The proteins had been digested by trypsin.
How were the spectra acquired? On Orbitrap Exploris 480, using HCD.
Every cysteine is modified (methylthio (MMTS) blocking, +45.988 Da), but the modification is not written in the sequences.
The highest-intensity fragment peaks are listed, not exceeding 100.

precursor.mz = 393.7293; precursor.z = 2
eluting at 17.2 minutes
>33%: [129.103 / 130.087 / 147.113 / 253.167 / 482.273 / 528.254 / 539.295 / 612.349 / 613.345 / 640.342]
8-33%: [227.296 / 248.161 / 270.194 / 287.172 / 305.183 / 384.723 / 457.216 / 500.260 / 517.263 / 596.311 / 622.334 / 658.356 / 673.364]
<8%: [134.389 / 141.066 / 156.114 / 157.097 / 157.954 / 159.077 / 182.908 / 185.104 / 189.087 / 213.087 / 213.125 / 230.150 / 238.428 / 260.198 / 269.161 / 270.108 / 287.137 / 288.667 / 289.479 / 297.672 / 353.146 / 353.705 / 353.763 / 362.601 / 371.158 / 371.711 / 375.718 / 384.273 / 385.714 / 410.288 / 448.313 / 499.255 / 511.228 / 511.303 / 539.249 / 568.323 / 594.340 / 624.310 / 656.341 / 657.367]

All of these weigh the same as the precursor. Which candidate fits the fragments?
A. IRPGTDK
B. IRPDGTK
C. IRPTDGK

Final answer: B, IRPDGTK. b and y ions matched: 5 for A, 9 for B and 5 for C.

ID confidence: 90%
Assigned peaks:
* 129.103 = y1-H2O
* 130.087 = y1-NH3
* 141.066 = internal GT-H2O
* 147.113 = y1
* 159.077 = internal GT
* 213.087 = internal PD
* 230.150 = y2-H2O
* 248.161 = y2
* 253.167 = b2-NH3
* 270.108 = internal PDG
* 270.194 = b2
* 287.172 = y3-H2O
* 305.183 = y3
* 371.158 = internal PDGT
* 384.723 = prec-H2O^2
* 482.273 = b4
* 499.255 = y5-H2O
* 511.303 = a5
* 517.263 = y5
* 539.295 = b5
* 612.349 = a6
* 622.334 = b6-H2O
* 640.342 = b6
* 656.341 = y6-NH3
* 673.364 = y6